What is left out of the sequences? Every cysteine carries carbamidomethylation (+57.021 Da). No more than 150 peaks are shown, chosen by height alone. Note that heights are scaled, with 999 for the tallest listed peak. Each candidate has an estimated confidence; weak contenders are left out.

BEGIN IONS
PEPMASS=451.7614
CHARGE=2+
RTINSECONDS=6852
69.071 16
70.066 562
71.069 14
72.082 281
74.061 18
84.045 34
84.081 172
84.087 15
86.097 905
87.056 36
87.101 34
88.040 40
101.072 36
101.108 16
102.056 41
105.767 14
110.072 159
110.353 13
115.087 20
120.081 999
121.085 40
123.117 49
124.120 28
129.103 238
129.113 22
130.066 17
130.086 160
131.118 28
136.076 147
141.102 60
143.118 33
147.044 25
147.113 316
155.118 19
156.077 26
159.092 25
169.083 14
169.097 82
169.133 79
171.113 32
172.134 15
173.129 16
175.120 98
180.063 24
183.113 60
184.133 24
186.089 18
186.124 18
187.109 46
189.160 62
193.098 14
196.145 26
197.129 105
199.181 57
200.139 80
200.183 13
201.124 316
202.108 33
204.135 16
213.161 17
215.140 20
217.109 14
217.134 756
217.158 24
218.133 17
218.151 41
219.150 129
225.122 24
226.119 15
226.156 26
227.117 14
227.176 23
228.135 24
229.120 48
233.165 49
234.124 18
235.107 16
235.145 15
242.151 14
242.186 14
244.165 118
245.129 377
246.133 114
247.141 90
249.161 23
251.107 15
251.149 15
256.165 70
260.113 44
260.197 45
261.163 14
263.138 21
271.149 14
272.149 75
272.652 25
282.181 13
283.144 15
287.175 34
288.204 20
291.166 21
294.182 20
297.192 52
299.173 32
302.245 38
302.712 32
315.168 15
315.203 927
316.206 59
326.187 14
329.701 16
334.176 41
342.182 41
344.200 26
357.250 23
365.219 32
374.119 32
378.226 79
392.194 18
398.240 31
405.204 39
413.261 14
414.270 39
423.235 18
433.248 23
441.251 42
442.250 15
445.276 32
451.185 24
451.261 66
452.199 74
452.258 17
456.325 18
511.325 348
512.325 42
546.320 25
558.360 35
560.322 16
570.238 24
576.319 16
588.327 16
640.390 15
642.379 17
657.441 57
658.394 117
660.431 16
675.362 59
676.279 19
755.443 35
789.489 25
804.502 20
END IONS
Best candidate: FPFPVPAK 99%
PTMs: none | Precursor error: +2.3 ppm | Explained intensity: 61% | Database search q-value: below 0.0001 | Organism: Caenorhabditis elegans | Precursor neutral mass: 901.508 Da | Order not fixed by the main ion series: none
Assignments: 147.113: y_1, 218.151: y_2, 315.203: y_3, 414.270: y_4, 511.325: y_5, 256.165: y_5++, 658.394: y_6, 329.701: y_6++, 755.443: y_7, 378.226: y_7++, 245.129: b_2, 392.194: b_3, 588.327: b_5, 129.103: y_1-H2O, 130.086: y_1-NH3, 200.139: y_2-H2O, 201.124: y_2-NH3, 297.192: y_3-H2O, 227.117: b_2-H2O, 217.134: a_2, 560.322: a_5, 141.102: internal PA-CO, 169.097: internal PA, 169.133: internal PV-CO, 197.129: internal PV, 294.182: internal PVP, 342.182: internal PFP, 365.219: internal PVPA, 441.251: internal PFPV, 70.066: immonium P, 72.082: immonium V, 84.081: immonium K-NH3, 101.108: immonium K, 120.081: immonium F, 71.069: immonium P M+1, 121.085: immonium F M+1, 246.133: b_2 M+1, 316.206: y_3 M+1, 442.250: internal PFPV M+1, 512.325: y_5 M+1

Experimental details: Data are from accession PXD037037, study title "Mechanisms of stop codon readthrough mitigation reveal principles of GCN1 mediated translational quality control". The study's record names Caenorhabditis elegans and Homo sapiens. The protease used was trypsin. Peptides were fragmented with HCD and the spectra were recorded on Q Exactive HF.